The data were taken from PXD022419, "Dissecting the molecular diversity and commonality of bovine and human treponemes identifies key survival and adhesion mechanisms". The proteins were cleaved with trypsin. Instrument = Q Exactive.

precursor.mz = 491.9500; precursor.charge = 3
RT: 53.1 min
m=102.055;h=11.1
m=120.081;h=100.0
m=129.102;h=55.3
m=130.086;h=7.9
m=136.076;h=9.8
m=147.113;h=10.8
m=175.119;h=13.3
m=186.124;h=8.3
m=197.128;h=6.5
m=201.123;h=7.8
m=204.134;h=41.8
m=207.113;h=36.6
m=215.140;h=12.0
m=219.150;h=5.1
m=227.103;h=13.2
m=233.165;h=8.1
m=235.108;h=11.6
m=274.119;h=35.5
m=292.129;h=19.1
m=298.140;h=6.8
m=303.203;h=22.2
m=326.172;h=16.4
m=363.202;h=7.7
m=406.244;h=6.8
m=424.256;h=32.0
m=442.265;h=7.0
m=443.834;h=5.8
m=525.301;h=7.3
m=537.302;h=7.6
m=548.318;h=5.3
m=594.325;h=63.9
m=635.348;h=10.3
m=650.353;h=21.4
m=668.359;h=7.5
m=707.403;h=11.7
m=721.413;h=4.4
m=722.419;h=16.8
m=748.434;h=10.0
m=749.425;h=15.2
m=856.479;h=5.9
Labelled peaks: [(147.113, "y1 +K"), (204.134, "y2 +G"), (303.203, "y3 +V"), (537.302, "y5 +SF"), (594.325, "y6 +G"), (707.403, "y7 +I"), (442.265, "b4"), (668.359, "b6 +PE"), (129.102, "y1-H2O"), (130.086, "y1-NH3"), (186.124, "y2-H2O"), (424.256, "b4-H2O"), (650.353, "b6-H2O"), (326.172, "b6-NH3²⁺"), (749.425, "b7-H2O"), (102.055, "a1"), (215.140, "a2"), (207.113, "SF-CO internal"), (227.103, "PE internal"), (235.108, "SF internal"), (274.119, "GSF-H2O internal"), (292.129, "GSF internal"), (298.140, "APE internal"), (120.081, "immonium F")]
Proposed peptide: EIKAPEVIGSFVGK
Estimated probability: 0.99
Competing matches: none in contention
Formula: C68H112N16O20 | Mass error: +2.9 ppm | Backbone bonds with an ion: 8 of 13 | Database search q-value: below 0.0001 | Measured neutral mass: 1472.828 Da | Order not shown by the fragments: E1-A4, P5-E6, S10-F11